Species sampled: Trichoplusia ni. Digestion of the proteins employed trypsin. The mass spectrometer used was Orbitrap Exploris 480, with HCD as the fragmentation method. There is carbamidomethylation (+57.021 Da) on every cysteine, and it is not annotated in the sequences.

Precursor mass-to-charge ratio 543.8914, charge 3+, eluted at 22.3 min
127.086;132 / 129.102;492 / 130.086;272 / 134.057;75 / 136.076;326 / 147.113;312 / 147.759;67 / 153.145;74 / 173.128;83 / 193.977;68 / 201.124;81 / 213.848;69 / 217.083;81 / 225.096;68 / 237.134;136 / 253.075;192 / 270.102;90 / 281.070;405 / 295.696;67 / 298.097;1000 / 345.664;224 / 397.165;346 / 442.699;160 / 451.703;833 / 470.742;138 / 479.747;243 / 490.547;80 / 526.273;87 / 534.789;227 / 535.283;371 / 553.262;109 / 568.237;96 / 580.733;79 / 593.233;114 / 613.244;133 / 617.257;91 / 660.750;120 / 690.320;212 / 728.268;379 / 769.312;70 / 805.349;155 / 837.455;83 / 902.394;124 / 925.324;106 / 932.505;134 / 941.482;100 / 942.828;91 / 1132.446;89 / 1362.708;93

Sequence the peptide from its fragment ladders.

The precursor sits at m/z 543.8914 with charge 3+, so the neutral mass is 1628.652 Da.

y series, C-terminal residue first, counted from water plus a proton (19.018):
y1 147.113: +128.095 = K
y 553.262: +406.149 = a gap (residues unknown)
y 690.320: +137.058 = H
y 805.349: +115.029 = D
y 902.394: +97.045 = P
y 1132.446: +230.052 = maybe D + D
The last y ion falls 497.21 short of MH+, which corresponds to a gap (residues unknown)

b ions, from the N-terminus, starting at a proton (1.007):
b2 298.097: +297.090 = a gap that could be C(+57.02) + H
b3 397.165: +99.068 = V
b5 613.244: +216.079 = a gap that could be D + T, or E + S
b6 728.268: +115.024 = D

Joining the ladders at b 397.165 and y 1132.446: 101.06 = T
Joining the ladders at b 613.244 and y 1132.446: 115.02 = D

So far the sequence reads [gap 297.090]VTDDPDH[gap 406.149]K, with masses in place of the unread parts.

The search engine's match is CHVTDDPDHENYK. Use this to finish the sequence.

297.090: C[+57.0215]H, 297.090 by calculation
406.149: ENY, 406.149 by calculation
The whole peptide comes to 1628.653 Da, against 1628.652 measured.

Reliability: 0.99
What each peak is: 129.102 [y1-H2O], 130.086 [y1-NH3], 136.076 [immonium Y], 147.113 [y1], 173.128 [internal VT-CO], 201.124 [internal VT], 217.083 [internal TD], 237.134 [internal HV], 270.102 [a2], 298.097 [b2], 345.664 [y5(2+)], 397.165 [b3], 442.699 [y7-H2O(2+)], 451.703 [y7(2+)], 490.547 [y12(3+)], 553.262 [y4], 593.233 [internal PDHEN], 613.244 [b5], 617.257 [y10(2+)], 660.750 [b11(2+)], 690.320 [y5], 728.268 [b6], 805.349 [y6], 902.394 [y7], 1132.446 [y9]